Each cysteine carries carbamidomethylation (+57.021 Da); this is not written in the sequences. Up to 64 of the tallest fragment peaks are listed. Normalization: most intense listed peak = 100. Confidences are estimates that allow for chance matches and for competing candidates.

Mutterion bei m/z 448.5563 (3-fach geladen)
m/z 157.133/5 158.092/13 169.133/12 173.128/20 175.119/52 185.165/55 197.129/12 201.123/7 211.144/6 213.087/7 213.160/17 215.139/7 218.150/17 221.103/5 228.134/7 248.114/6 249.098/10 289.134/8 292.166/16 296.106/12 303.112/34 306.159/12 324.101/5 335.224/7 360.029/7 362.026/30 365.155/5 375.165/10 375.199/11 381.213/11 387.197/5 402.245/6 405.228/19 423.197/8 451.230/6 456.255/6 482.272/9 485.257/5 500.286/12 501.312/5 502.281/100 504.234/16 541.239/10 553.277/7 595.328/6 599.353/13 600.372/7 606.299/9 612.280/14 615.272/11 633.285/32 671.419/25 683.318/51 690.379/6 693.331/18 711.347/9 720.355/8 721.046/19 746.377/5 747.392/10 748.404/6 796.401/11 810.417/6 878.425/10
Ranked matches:
- SIQHSASMPVMR, probability 99%
Formula: C55H94N18O17S2; Calculated mass: 1342.6486 Da; Error: -1.1 ppm; Intensity explained: 33%; Bond coverage: 9 of 11; Measured neutral mass: 1342.647 Da; Residues whose order the peaks leave open: S1-I2, Q3-H4
Peak assignments:
mz,ion
158.092,y(1)-NH3
173.128,a(2)
175.119,y(1)
201.123,b(2)
289.134,y(2)-NH3
306.159,y(2)
387.197,y(7)-H2O^2
405.228,y(3)
485.257,y(4)-NH3
502.281,y(4)
553.277,b(5)
606.299,b(6)-H2O
693.331,b(7)-H2O
711.347,b(7)
720.355,y(6)
878.425,y(8)
Likely co-fragmented peptide: GSNKLVIEEAER (3+, m/z 448.91): y(3) 375.199, b(5) 500.286, b(6) 599.353, y(5) 633.285

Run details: Sample details: organism: Carassius carassius. Digest: trypsin. Instrument | Q Exactive.